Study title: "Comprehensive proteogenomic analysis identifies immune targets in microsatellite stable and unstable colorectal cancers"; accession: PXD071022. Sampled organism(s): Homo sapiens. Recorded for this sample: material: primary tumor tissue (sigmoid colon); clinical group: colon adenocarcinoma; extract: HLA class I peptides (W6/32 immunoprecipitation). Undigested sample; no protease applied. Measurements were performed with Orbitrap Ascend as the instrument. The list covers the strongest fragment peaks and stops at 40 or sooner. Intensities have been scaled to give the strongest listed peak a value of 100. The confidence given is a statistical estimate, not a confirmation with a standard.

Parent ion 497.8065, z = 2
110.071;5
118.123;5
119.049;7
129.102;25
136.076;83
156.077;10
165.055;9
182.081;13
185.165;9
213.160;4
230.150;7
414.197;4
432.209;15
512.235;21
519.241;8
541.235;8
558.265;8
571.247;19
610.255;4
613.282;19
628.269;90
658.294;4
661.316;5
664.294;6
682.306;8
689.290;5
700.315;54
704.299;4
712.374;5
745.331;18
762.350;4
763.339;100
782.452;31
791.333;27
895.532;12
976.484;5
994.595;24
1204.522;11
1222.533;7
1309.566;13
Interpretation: VLADIKKAH
Est. probability: 40%
Alternatives: VLSQKVIAH 15%; none of these 45%
Observed mass: 993.598 Da
Ion assignments (first sequence): 156.077 -> y1, 782.452 -> y7, 895.532 -> y8, 213.160 -> b2, 185.165 -> a2, 110.071 -> imm H